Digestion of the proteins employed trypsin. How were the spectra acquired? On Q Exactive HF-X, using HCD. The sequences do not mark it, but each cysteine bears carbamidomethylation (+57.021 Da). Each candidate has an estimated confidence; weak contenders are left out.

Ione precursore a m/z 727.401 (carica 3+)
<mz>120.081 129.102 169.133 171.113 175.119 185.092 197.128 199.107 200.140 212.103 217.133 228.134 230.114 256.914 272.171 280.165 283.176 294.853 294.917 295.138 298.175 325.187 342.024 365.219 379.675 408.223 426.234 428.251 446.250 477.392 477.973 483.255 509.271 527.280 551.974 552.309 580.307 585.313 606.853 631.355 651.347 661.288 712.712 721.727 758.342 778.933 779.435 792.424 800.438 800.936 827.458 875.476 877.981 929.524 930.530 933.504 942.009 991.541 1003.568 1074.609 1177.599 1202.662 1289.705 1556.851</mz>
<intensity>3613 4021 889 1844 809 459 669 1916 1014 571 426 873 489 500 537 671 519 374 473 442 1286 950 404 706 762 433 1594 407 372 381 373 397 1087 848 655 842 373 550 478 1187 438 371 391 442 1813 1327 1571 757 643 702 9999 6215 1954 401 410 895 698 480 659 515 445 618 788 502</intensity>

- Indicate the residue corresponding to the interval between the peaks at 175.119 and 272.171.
  Here the gap is 97.052, a match for proline (P) with its residue mass of 97.053.

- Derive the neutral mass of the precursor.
  2179.181 Da, which is the difference m/z − 1.00728 multiplied by 3.

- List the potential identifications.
  TPVQTPPAVSGAAKPFPYVPR
ID confidence: confident

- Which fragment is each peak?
  120.081 = immonium F, 169.133 = int(PV-CO), 171.113 = a2, 175.119 = y1, 197.128 = int(PV), 199.107 = b2, 200.140 = int(AK), 212.103 = int(QT-H2O), 228.134 = int(VQ), 230.114 = int(QT), 272.171 = y2, 280.165 = b3-H2O, 298.175 = b3, 325.187 = int(PVQ), 365.219 = int(PPAV), 408.223 = b4-H2O, 426.234 = b4, 483.255 = int(PAVSGA), 509.271 = b5-H2O, 527.280 = b5, 631.355 = y5, 721.727 = precursor-NH3+++, 778.933 = y15++, 779.435 = y15++ 13C, 792.424 = b8, 827.458 = y16++, 875.476 = y7, 877.981 = y17++, 933.504 = y18-NH3++, 942.009 = y18++, 991.541 = y19++, 1003.568 = y8, 1074.609 = y9, 1202.662 = y11, 1289.705 = y12, 1556.851 = y15